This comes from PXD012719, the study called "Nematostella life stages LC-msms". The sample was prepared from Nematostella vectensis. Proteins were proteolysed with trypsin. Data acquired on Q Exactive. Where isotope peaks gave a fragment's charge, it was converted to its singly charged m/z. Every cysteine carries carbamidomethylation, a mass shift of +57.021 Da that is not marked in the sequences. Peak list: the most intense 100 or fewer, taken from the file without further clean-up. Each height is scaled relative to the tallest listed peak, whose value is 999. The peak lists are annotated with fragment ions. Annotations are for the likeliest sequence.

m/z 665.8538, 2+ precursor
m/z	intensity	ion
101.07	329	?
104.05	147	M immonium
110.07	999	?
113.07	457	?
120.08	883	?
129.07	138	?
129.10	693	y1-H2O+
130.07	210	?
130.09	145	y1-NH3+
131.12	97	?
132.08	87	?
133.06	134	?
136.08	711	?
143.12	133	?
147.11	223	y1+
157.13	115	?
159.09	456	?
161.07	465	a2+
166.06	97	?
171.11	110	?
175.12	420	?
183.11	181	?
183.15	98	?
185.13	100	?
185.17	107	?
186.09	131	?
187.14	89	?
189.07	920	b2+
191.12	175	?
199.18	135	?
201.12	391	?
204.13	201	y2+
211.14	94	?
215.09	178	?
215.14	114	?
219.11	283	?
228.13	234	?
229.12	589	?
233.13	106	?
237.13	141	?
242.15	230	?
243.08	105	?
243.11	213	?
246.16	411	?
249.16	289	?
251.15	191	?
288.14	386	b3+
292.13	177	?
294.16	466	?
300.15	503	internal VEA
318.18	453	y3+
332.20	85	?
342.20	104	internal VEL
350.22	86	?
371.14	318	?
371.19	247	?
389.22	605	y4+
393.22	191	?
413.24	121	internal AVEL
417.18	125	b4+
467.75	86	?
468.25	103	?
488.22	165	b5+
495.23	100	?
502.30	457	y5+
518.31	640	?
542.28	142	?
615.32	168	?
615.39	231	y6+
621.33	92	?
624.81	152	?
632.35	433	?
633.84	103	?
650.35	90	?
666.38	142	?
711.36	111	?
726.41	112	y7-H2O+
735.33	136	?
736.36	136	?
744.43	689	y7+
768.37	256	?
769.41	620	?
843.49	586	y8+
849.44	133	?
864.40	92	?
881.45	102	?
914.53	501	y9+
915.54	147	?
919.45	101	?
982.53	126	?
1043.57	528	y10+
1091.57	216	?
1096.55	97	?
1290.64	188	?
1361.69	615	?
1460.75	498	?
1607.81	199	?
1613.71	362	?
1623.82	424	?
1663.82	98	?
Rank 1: GMVEAVELIANGK, probability 99%
PTMs: none; Molecular formula: C57H99N15O19S; Monoisotopic mass: 1329.6962 Da; Cleavages seen: 11 of 12; Observed mass: 1329.693 Da; Stretches of unproven order: G1-M2